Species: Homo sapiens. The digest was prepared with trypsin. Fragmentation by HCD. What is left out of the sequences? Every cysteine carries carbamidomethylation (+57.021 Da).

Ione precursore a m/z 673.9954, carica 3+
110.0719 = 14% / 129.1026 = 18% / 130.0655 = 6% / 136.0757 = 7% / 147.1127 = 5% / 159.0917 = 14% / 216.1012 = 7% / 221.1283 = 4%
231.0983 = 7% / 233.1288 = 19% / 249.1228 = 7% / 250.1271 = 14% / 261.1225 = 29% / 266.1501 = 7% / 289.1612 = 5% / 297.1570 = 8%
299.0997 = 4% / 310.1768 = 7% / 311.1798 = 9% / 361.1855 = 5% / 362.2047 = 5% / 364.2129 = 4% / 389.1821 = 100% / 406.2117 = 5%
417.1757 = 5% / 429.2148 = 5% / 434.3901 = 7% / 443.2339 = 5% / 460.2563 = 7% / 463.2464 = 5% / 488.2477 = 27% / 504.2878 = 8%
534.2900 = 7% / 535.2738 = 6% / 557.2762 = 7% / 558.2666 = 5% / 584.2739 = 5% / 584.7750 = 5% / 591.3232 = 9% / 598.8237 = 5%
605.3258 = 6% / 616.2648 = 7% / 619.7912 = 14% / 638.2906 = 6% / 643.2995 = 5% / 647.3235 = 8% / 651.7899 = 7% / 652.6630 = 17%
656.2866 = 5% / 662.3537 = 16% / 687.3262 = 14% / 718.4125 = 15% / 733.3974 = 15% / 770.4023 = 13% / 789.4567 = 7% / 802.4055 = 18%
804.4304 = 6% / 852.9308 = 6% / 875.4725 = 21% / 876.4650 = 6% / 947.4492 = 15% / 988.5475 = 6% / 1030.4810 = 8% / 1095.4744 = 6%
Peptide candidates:
1. WETPYM(+15.99)HALAAAASSKGGR: confident, 99%
PTMs: oxidation on M6; Chemical formula: C88H134N26O27S; Mass error: +0.6 ppm; Backbone bonds with an ion: 11 of 18; Precursor neutral mass: 2018.964 Da
Fragment annotation:
289.1612 y_3
504.2878 y_5
591.3232 y_6
662.3537 y_7
733.3974 y_8
804.4304 y_9
875.4725 y_10
988.5475 y_11
598.8237 y_13++
802.4055 y_16++
535.2738 y_16+++
852.9308 y_17++
417.1757 b_3
770.4023 y_16-CH4SO++
389.1821 a_3
652.6630 precursor-CH4SO+++
110.0719 immonium H
136.0757 immonium Y
159.0917 immonium W